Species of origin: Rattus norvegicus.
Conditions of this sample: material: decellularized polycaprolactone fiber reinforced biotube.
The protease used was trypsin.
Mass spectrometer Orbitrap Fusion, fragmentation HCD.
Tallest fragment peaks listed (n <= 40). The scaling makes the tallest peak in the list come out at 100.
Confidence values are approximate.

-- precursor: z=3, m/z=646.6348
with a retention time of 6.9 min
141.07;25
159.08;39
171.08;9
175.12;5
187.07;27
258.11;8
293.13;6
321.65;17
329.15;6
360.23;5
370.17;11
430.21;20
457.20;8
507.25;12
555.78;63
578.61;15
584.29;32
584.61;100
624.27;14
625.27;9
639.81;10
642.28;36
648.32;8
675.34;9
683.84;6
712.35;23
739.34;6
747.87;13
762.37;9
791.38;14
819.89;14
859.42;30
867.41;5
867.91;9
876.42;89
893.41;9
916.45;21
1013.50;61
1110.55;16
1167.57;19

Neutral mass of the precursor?
1936.883 Da, obtained as 3 × (m/z − 1.00728).

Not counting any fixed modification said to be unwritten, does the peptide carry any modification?
Yes, as follows: oxidation on P3.

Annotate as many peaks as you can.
[(175.12, "y1+"), (360.23, "y3+"), (675.34, "y6+"), (762.37, "y7+"), (859.42, "y8+"), (430.21, "y8++"), (916.45, "y9+"), (1013.50, "y10+"), (507.25, "y10++"), (1110.55, "y11+"), (555.78, "y11++"), (1167.57, "y12+"), (584.29, "y12++"), (648.32, "y13++"), (683.84, "y14++"), (712.35, "y15++"), (747.87, "y16++"), (791.38, "y17++"), (819.89, "y18++"), (876.42, "y19++"), (584.61, "y19+++"), (187.07, "b2+"), (639.81, "y13-NH3++"), (867.41, "y19-H2O++"), (867.91, "y19-NH3++"), (159.08, "a2+"), (171.08, "internal P[Oxidation]G"), (258.11, "internal P[Oxidation]GS"), (329.15, "internal P[Oxidation]GSA"), (457.20, "internal P[Oxidation]GSAGA")]

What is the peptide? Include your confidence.
GEP[Oxidation]GSAGAQGPPGPSGEEGKR [probable, 90%]